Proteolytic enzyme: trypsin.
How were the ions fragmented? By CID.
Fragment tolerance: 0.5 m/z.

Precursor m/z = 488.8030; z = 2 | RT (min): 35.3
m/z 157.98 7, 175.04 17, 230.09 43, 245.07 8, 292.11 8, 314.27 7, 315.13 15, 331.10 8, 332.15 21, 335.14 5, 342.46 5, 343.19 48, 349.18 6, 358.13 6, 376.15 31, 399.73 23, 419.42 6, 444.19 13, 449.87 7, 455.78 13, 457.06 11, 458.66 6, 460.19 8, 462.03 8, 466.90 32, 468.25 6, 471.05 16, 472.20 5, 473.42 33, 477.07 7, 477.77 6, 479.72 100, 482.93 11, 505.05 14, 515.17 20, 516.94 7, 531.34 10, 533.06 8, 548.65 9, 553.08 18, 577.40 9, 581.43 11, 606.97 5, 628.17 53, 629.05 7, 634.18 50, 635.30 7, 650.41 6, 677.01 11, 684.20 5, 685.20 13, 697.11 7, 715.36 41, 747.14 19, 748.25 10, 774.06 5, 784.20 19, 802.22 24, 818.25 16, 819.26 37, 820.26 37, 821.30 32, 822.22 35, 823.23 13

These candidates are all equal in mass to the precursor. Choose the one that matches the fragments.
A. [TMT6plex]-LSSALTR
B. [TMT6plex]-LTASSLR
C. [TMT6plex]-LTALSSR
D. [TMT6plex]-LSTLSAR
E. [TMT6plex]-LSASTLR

C. The b and y ions that match come to 6 for A, 8 for B, 11 for C, 5 for D and 4 for E.

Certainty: 99%
Interpreted peaks: 479.72 -> prec-H2O++, 628.17 -> b4+, 634.18 -> y6+, 343.19 -> b1+, 715.36 -> b5+, 802.22 -> b6+, 515.17 -> b3+, 784.20 -> b6-H2O+, 175.04 -> y1+, 315.13 -> a1+, 444.19 -> b2+, 533.06 -> y5+, 245.07 -> y2-NH3+, 462.03 -> y4+, 331.10 -> y3-H2O+, 635.30 -> y6+ 13C, 157.98 -> y1-NH3+, 629.05 -> b4+ 13C, 349.18 -> y3+